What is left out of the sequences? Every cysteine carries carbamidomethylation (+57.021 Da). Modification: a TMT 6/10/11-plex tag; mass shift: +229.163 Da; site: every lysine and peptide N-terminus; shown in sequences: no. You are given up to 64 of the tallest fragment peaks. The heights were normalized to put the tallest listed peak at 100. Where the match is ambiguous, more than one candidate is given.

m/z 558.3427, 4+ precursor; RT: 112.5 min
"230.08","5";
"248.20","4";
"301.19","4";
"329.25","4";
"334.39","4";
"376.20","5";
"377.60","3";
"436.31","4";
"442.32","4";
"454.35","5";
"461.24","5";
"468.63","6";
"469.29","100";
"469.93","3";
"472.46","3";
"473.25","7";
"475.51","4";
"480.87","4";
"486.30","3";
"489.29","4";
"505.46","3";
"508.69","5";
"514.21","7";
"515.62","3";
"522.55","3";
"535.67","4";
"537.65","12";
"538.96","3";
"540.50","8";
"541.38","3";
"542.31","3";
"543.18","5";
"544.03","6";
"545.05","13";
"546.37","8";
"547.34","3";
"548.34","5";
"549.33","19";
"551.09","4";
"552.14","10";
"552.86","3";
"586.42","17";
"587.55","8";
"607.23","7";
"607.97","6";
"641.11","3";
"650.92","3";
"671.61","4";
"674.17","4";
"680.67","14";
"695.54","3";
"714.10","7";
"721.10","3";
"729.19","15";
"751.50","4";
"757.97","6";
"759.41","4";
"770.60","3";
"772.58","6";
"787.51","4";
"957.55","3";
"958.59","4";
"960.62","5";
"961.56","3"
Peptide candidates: {"VCVVSVEKPTLPSK": "90%"}
Modified residues: only the fixed ones
Monoisotopic mass: 2229.3375 Da
Precursor error: +1.9 ppm
Bond coverage: 4 of 13
Protein match: DNA-directed RNA polymerase, mitochondrial (POLRMT, O00411)
Protein positions: 412-425
Measured neutral mass: 2229.342 Da
Ion assignments:
329.25  b1+
376.20  y1+
461.24  a2+
489.29  b2+
680.67  b8++
729.19  y9++ or b9++

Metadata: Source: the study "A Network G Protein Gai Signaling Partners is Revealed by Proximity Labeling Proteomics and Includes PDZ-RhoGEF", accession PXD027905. Biological source: Homo sapiens. Proteins were proteolysed with trypsin. Fragmentation: CID; instrument: Orbitrap Fusion. Fragment masses are of low resolution, good to about 0.5 m/z.